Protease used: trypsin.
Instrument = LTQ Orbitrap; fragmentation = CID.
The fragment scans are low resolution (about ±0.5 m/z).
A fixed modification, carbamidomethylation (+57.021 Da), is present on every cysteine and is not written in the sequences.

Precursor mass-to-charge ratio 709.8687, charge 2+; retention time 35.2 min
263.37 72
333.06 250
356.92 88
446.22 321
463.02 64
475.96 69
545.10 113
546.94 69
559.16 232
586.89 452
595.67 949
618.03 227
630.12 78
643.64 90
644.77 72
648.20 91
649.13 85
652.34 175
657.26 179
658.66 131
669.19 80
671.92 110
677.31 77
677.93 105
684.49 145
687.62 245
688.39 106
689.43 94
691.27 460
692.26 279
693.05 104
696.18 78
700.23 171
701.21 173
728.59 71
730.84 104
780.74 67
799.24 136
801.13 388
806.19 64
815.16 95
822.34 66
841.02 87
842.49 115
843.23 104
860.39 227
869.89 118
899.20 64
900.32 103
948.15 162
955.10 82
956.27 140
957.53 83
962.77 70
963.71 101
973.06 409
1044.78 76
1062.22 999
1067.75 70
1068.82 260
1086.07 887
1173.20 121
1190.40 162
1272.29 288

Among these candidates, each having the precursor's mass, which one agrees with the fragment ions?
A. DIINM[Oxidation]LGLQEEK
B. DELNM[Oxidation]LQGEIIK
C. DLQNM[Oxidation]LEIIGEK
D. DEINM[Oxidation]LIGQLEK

Answer: C, DLQNM[Oxidation]LEIIGEK. Matching the b and y ions to the spectrum gives 5 for A, 5 for B, 16 for C and 3 for D.

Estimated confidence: near certain
Peak identities: y3 333.06, y4 446.22, y5 559.16, y7 801.13, y8 948.15, y9 1062.22, y10 1190.40, y10^2 595.67, y11^2 652.34, b3 356.92, b5 618.03, b8 973.06, b9 1086.07, b11 1272.29, b7-NH3 843.23, b8-H2O 955.10, b8-NH3 956.27